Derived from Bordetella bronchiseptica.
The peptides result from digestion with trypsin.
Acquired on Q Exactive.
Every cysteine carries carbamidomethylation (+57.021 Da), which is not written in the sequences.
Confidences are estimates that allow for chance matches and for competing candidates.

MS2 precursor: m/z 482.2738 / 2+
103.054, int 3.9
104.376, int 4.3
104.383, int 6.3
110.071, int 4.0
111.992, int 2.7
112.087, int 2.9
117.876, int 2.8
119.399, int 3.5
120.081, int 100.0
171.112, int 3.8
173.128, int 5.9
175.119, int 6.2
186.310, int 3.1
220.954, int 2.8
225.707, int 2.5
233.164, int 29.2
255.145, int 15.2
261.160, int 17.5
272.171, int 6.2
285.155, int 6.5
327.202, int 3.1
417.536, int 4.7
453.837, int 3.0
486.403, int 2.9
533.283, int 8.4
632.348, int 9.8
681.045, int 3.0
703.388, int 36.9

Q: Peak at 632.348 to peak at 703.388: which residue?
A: The separation is 71.040, consistent with alanine (A) at residue mass 71.037.

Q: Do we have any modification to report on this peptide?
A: None to report.

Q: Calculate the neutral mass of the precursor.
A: A neutral mass of 962.533 Da follows from (m/z − 1.00728) × 2.

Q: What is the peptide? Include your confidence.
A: FLAVNFPR
Estimated probability: 0.99

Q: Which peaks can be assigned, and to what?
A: 112.087 (R-17 immonium); 120.081 (F immonium); 171.112 (AV internal); 175.119 (y1); 233.164 (a2); 255.145 (y2-17); 261.160 (b2); 272.171 (y2); 285.155 (AVN internal); 533.283 (y4); 632.348 (y5); 703.388 (y6)

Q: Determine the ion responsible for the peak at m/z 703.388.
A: The peak at m/z 703.388 is assigned to y6, which represents the last 6 residues (AVNFPR), charge 1+.